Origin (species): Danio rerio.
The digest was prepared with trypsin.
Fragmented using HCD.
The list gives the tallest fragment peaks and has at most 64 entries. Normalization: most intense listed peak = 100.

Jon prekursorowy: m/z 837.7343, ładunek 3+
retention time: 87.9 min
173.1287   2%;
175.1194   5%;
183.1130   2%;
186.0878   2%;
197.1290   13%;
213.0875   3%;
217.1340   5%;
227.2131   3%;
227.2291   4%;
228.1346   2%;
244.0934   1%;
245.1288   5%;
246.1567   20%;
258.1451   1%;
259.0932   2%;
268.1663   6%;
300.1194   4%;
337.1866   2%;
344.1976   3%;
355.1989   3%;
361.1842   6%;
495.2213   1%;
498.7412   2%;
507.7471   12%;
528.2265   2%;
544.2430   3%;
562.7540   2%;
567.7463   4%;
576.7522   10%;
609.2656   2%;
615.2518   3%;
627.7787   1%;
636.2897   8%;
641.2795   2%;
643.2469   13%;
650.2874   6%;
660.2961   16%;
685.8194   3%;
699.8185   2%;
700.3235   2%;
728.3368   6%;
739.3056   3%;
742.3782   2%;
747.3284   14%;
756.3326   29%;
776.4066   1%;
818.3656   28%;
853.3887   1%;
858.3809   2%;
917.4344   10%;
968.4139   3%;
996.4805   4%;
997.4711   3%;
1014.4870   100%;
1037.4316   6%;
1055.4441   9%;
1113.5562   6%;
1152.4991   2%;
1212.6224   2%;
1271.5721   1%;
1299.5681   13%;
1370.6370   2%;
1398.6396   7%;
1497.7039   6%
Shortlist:
  FNDEHIPDSPFVVPVASPSDDAR, 99%
Modified residues: none
Mass error: +3.9 ppm
Backbone bonds with an ion: 16 of 22
Taxon: Danio rerio
Observed mass: 2510.181 Da
Fragment annotation: y1 = 175.1194, internal VP = 197.1290, internal PD = 213.0875, internal PF-28 = 217.1340, internal PF = 245.1288, y2 = 246.1567, internal VAS = 258.1451, internal PVA = 268.1663, internal PDS = 300.1194, internal PFV = 344.1976, internal PVAS = 355.1989, y3 = 361.1842, internal DEHI = 495.2213, y10-18^2 = 498.7412, y10^2 = 507.7471, b9^2 = 528.2265, internal PDSPF = 544.2430, b10-18^2 = 567.7463, b10^2 = 576.7522, a5 = 615.2518, b11-18^2 = 641.2795, b5 = 643.2469, b11^2 = 650.2874, y6 = 660.2961, b12^2 = 699.8185, b12^2+i = 700.3235, a6 = 728.3368, b6-17 = 739.3056, y7 = 747.3284, b6 = 756.3326, y8 = 818.3656, b7 = 853.3887, y9 = 917.4344, b8 = 968.4139, y10-18 = 996.4805, y10 = 1014.4870, b9-18 = 1037.4316, b9 = 1055.4441, y11 = 1113.5562, b10 = 1152.4991, y12 = 1212.6224, a11 = 1271.5721, b11 = 1299.5681, a12 = 1370.6370, b12 = 1398.6396, b13 = 1497.7039